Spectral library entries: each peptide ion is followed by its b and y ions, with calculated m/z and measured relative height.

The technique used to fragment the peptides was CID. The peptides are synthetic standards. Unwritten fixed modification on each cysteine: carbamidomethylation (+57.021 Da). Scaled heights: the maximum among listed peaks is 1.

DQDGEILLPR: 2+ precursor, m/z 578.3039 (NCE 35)
  175.119: 0.038 y1
  244.093: 0.168 b2
  272.172: 0.902 y2
  359.120: 0.078 b3
  370.737: 0.001 y6^2
  385.256: 1.000 y3
  399.248: 0.026 y7^2
  416.141: 0.026 b4
  456.761: 0.003 y8^2
  498.340: 0.507 y4
  520.790: 0.016 y9^2
  545.184: 0.258 b5
  611.424: 0.416 y5
  658.268: 0.282 b6
  740.466: 0.054 y6
  771.352: 0.633 b7
  797.488: 0.188 y7
  884.436: 0.830 b8
  912.515: 0.452 y8
  981.489: 0.016 b9

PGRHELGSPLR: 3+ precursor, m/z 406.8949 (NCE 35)
  144.605: 0.001 y2^2
  155.081: 0.005 b2
  156.095: 0.004 b3^2
  175.119: 0.059 y1
  193.132: 0.057 y3^2
  224.624: 0.107 b4^2
  236.648: 0.021 y4^2
  265.158: 0.008 y5^2
  288.203: 0.030 y2
  289.146: 0.497 b5^2
  311.183: 0.044 b3
  321.700: 0.023 y6^2
  345.688: 1.000 b6^2
  374.198: 0.217 b7^2
  385.256: 0.383 y3
  386.222: 0.095 y7^2
  417.714: 0.165 b8^2
  448.242: 0.137 b4
  454.751: 0.034 y8^2
  466.241: 0.024 b9^2
  472.288: 0.154 y4
  522.783: 0.083 b10^2
  529.309: 0.931 y5
  532.802: 0.045 y9^2
  561.312: 0.411 y10^2
  577.284: 0.103 b5
  642.393: 0.189 y6
  690.368: 0.012 b6
  747.390: 0.016 b7
  771.436: 0.028 y7
  834.422: 0.013 b8
  908.495: 0.002 y8

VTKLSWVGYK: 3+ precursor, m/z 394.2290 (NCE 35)
  147.113: 0.044 y1
  184.102: 0.015 y3^2
  201.123: 0.106 b2
  221.655: 0.008 b4^2
  233.637: 0.118 y4^2
  265.171: 0.013 b5^2
  310.176: 0.027 y2
  326.676: 0.076 y5^2
  329.218: 0.083 b3
  358.211: 0.176 b6^2
  367.198: 0.814 y3
  370.192: 0.070 y6^2
  407.745: 0.056 b7^2
  426.734: 0.026 y7^2
  436.255: 0.285 b8^2
  442.302: 0.022 b4
  466.266: 0.273 y4
  490.782: 0.402 y8^2
  517.787: 0.018 b9^2
  529.334: 0.042 b5
  541.306: 1.000 y9^2
  652.345: 0.028 y5
  715.414: 0.177 b6
  739.377: 0.020 y6
  814.482: 0.006 b7
  852.461: 0.051 y7
  871.504: 0.005 b8

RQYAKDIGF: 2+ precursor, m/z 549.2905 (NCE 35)
  166.086: 0.039 y1
  223.108: 0.123 y2
  260.137: 0.001 b4^2
  285.167: 0.056 b2
  290.160: 0.001 y5^2
  324.185: 0.019 b5^2
  336.192: 0.082 y3
  381.698: 0.526 b6^2
  407.211: 0.007 y7^2
  438.240: 1.000 b7^2
  448.230: 0.138 b3
  451.219: 0.021 y4
  466.751: 0.227 b8^2
  471.240: 0.001 y8^2
  519.267: 0.417 b4
  579.314: 0.054 y5
  647.362: 0.490 b5
  650.351: 0.027 y6
  762.389: 0.542 b6
  813.414: 0.021 y7
  875.473: 0.120 b7
  932.495: 0.025 b8
  941.473: 0.022 y8

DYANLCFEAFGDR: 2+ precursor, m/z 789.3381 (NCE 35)
  279.098: 0.082 b2
  290.146: 0.026 y2
  347.167: 0.240 y3
  350.135: 0.066 b3
  421.196: 0.002 y7^2
  464.178: 0.078 b4
  494.236: 0.336 y4
  501.211: 0.004 y8^2
  557.753: 0.035 y9^2
  565.273: 0.342 y5
  577.262: 0.376 b5
  614.774: 0.067 y10^2
  650.293: 0.289 y11^2
  694.315: 0.286 y6
  731.825: 0.035 y12^2
  737.292: 0.161 b6
  841.384: 0.430 y7
  884.361: 0.077 b7
  1001.415: 1.000 y8
  1013.403: 0.130 b8
  1084.440: 0.180 b9
  1114.499: 0.278 y9
  1228.542: 0.250 y10
  1231.509: 0.206 b10
  1288.530: 0.035 b11
  1299.579: 0.086 y11
  1403.557: 0.034 b12

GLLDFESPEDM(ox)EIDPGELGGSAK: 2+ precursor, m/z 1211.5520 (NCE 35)
  362.203: 0.006 y4
  399.224: 0.005 b4
  419.225: 0.042 y5
  522.272: 0.003 y11^2
  532.309: 0.066 y6
  546.292: 0.016 b5
  586.793: 0.003 y12^2
  660.311: 0.002 y13^2
  661.352: 0.016 y7
  675.335: 0.053 b6
  717.824: 0.009 y14^2
  718.373: 0.019 y8
  762.367: 0.067 b7
  782.346: 0.007 y15^2
  815.426: 1.000 y9
  830.872: 0.046 y16^2
  859.420: 0.006 b8
  874.388: 0.037 y17^2
  930.453: 0.382 y10
  938.909: 0.007 y18^2
  988.462: 0.032 b9
  1012.444: 0.053 y19^2
  1043.537: 0.069 y11
  1069.957: 0.023 y20^2
  1103.489: 0.071 b10
  1126.499: 0.021 y21^2
  1172.579: 0.071 y12
  1183.041: 0.004 y22^2
  1250.525: 0.024 b11
  1319.615: 0.094 y13
  1379.567: 0.053 b12
  1434.642: 0.066 y14
  1492.651: 0.216 b13
  1563.684: 0.019 y15
  1607.678: 0.586 b14
  1660.737: 0.431 y16
  1704.731: 0.003 b15
  1747.769: 0.294 y17
  1761.752: 0.008 b16
  1876.812: 0.044 y18
  1890.795: 0.050 b17

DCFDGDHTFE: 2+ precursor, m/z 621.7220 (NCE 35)
  276.065: 0.385 b2
  295.129: 0.091 y2
  353.146: 0.001 y6^2
  396.177: 0.020 y3
  410.659: 0.003 y7^2
  423.133: 0.084 b3
  424.137: 0.019 b7^2
  474.661: 0.028 b8^2
  484.193: 0.030 y8^2
  533.235: 0.095 y4
  538.160: 0.152 b4
  548.195: 0.309 b9^2
  564.209: 0.123 y9^2
  595.182: 0.046 b5
  648.262: 0.044 y5
  705.284: 0.318 y6
  710.209: 0.044 b6
  820.311: 0.580 y7
  847.268: 0.049 b7
  948.315: 0.167 b8
  967.379: 1.000 y8
  1095.384: 0.403 b9

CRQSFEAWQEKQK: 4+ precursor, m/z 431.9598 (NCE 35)
  138.089: 0.002 y2^2
  147.113: 0.018 y1
  159.073: 0.017 b2^2
  178.108: 0.002 y4^3
  202.137: 0.014 y3^2
  223.102: 0.033 b3^2
  266.618: 0.070 b4^2
  266.658: 0.070 y4^2
  275.171: 0.017 y2
  282.820: 0.009 y6^3
  306.500: 0.023 y7^3
  317.139: 0.229 b2
  330.687: 0.013 y5^2
  340.153: 0.082 b5^2
  349.514: 0.024 y8^3
  398.536: 0.094 y9^3
  403.266: 0.040 y3
  404.674: 0.147 b6^2
  423.727: 0.453 y6^2
  427.547: 0.011 y10^3
  440.193: 0.010 b7^2
  445.198: 0.067 b3
  459.246: 0.454 y7^2
  470.233: 0.012 y11^3
  484.223: 0.009 b11^3
  523.767: 1.000 y8^2
  526.909: 0.028 b12^3
  532.230: 0.147 b4
  532.309: 0.147 y4
  533.232: 0.082 b8^2
  640.817: 0.074 y10^2
  660.367: 0.016 y5
  661.783: 0.025 b10^2
  679.298: 0.040 b5
  704.846: 0.008 y11^2
  808.341: 0.005 b6
  846.447: 0.002 y6
  879.378: 0.007 b7
  1065.457: 0.001 b8

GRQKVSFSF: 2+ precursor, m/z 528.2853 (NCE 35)
  166.086: 0.207 y1
  214.130: 0.131 b2
  253.118: 0.771 y2
  285.180: 0.056 b5^2
  328.696: 0.120 b6^2
  342.188: 0.137 b3
  357.695: 0.018 y6^2
  400.187: 0.135 y3
  402.230: 0.543 b7^2
  421.724: 0.053 y7^2
  445.746: 0.808 b8^2
  470.283: 0.518 b4
  487.219: 0.209 y4
  499.775: 0.030 y8^2
  569.352: 1.000 b5
  586.287: 0.083 y5
  656.384: 0.566 b6
  714.382: 0.060 y6
  803.452: 0.741 b7
  842.441: 0.066 y7
  890.484: 0.068 b8

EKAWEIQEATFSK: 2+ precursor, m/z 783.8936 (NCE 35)
  234.145: 0.042 y2
  258.145: 0.122 b2
  329.182: 0.214 b3
  379.198: 0.003 b6^2
  381.213: 0.146 y3
  443.227: 0.003 b7^2
  462.245: 0.002 y8^2
  482.261: 0.245 y4
  515.261: 0.155 b4
  526.767: 0.003 y9^2
  543.267: 0.012 b9^2
  553.298: 0.301 y5
  593.791: 0.006 b10^2
  644.304: 0.154 b5
  655.325: 0.022 y11^2
  667.325: 0.017 b11^2
  682.341: 0.335 y6
  710.841: 0.035 b12^2
  719.372: 0.372 y12^2
  757.388: 0.221 b6
  810.399: 0.654 y7
  885.446: 0.070 b7
  923.483: 0.973 y8
  1014.489: 0.133 b8
  1052.526: 1.000 y9
  1085.526: 0.137 b9
  1186.574: 0.104 b10
  1238.605: 0.852 y10
  1309.642: 0.973 y11
  1333.642: 0.106 b11
  1420.674: 0.075 b12
  1437.737: 0.002 y12